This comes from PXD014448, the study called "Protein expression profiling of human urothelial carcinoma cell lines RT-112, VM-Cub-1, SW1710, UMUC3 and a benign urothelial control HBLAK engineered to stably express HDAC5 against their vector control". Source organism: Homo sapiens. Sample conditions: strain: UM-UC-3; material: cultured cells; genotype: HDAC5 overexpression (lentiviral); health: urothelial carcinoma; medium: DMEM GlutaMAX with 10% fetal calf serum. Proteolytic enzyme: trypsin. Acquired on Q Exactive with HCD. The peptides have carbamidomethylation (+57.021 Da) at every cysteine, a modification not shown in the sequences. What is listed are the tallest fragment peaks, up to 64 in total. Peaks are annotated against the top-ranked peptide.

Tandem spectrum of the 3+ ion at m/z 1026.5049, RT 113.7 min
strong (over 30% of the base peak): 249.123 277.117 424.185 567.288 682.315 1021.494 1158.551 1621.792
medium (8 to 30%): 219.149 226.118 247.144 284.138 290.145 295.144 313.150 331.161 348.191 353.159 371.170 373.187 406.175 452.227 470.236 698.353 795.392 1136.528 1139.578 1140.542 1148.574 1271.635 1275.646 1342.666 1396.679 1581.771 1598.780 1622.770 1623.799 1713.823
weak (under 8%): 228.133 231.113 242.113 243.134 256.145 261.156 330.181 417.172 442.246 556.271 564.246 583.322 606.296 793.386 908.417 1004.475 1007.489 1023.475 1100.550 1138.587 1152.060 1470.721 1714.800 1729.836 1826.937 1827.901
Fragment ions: y5 567.288; y6 682.315; y7 795.392; y9 1021.494; y10 1158.551; y11 1271.635; y12 1342.666; y13 1470.721; y14 1598.780; y15 1713.823; y20(2+) 1148.574; b2 277.117; b3 424.185; y9-NH3 1004.475; y10-H2O 1140.542; y14-NH3 1581.771; y20-H2O(2+) 1139.578; b3-H2O 406.175; b5-H2O 606.296; a2 249.123; int FV-CO 219.149; int EL 243.134; int FV 247.144; int PW-CO 256.145; int PW 284.138; int FF 295.144; int FVT-H2O 330.181; int FVT 348.191; int PWS-H2O 353.159; int PWS 371.170; int WSV 373.187; int PWSV 470.236; int PWSVI 583.322; int PWSVID 698.353
Proposed peptides:
- EFFVTSAPWSVIDQQAIHPELN[Deamidated]GATYR (confidence 0.99)
Mods: deamidation on N22; Theoretical neutral mass: 3076.4931 Da; Matched intensity: 70%; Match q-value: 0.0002; Taxon: Homo sapiens; Measured neutral mass: 3076.493 Da; Order taken from the database: E1-F2, V4-A7, P8-I12, P19-E20, G23-R27